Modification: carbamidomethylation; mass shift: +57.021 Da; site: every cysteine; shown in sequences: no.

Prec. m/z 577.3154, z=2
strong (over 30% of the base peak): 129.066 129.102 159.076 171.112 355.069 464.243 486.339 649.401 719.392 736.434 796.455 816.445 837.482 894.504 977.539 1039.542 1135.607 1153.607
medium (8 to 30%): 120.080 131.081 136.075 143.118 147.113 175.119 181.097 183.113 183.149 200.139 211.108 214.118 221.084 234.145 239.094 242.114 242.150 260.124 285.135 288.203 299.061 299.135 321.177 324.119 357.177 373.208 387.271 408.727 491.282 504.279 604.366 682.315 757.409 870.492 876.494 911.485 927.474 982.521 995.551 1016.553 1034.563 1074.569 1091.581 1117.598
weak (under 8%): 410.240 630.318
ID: TGTGTSYVVLR (prob. 99%)
Formula: C50H84N14O17 | Precursor mass error: +2.0 ppm | Intensity explained: 36% | Cleavages seen: 9 of 10 | Measured neutral mass: 1152.616 Da | Stretches of unproven order: T1-G2
Assignments:
y1: 175.119
y2: 288.203
y3: 387.271
y4: 486.339
y5: 649.401
y6: 736.434
y7: 837.482
y8: 894.504
y9: 995.551
b2: 159.076
b3: 260.124
y7-H2O^2: 410.240
y8-H2O: 876.494
y9-H2O: 977.539
y10-H2O: 1034.563
b3-H2O: 242.114
b4-H2O: 299.135
a2: 131.081
immonium Y: 136.075

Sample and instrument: organism=Nicotiana benthamiana. Sample details: material: leaf nuclear fractions and isolated Cajal bodies; extract: fluorescence-activated sorted nuclei and particles, crosslink reversed; method: label-free, Orbitrap Exploris 480, top20 HCD; pooled peak list. For digestion, trypsin was used. Fragment m/z values are singly charged equivalents where a charge could be assigned, and as recorded otherwise.